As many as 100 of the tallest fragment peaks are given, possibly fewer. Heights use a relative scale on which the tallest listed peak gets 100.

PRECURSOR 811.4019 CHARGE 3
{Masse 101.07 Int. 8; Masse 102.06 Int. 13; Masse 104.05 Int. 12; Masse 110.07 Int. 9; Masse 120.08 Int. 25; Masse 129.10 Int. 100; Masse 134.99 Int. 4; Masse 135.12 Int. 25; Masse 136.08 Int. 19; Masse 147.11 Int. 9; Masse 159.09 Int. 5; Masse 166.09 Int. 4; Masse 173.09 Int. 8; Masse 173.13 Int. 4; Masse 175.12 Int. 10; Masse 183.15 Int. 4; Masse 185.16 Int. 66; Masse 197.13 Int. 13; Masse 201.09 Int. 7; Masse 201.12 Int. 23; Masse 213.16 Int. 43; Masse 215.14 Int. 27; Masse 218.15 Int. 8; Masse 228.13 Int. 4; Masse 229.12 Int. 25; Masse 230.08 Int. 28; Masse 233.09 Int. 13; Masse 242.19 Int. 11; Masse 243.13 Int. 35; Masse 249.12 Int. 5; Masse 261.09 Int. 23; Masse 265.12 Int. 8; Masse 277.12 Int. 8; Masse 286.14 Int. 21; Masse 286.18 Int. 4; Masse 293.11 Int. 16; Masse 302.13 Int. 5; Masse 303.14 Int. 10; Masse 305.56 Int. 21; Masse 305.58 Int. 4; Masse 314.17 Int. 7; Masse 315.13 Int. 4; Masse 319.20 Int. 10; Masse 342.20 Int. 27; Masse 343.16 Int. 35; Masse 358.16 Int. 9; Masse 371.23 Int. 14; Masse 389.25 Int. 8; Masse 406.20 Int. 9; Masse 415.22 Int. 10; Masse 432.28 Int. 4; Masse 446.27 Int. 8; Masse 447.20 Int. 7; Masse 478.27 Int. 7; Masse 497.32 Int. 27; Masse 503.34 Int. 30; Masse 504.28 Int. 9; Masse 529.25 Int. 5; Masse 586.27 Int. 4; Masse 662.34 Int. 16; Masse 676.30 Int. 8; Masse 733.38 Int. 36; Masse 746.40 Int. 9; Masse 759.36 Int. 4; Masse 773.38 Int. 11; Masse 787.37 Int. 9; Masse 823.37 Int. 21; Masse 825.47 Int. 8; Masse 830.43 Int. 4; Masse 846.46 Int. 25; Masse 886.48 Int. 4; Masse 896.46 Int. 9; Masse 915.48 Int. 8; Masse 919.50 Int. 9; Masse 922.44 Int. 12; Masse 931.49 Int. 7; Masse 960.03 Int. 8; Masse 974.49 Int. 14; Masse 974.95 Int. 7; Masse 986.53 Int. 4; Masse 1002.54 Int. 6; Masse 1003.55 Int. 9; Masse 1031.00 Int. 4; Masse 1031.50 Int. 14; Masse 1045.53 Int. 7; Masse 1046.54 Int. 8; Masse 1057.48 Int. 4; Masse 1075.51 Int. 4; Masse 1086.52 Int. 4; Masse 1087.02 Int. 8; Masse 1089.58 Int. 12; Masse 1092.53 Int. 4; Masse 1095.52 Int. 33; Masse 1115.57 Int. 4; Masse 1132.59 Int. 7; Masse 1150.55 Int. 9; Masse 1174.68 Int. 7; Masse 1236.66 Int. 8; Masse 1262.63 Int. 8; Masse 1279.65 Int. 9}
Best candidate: no confident match

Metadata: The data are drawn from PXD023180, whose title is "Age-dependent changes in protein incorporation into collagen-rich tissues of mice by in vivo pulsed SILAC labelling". Organism: Mus musculus. Recorded for this sample: treatment: pulsed SILAC heavy lysine diet. The peptides come from proteins digested with trypsin. The method of fragmentation was HCD.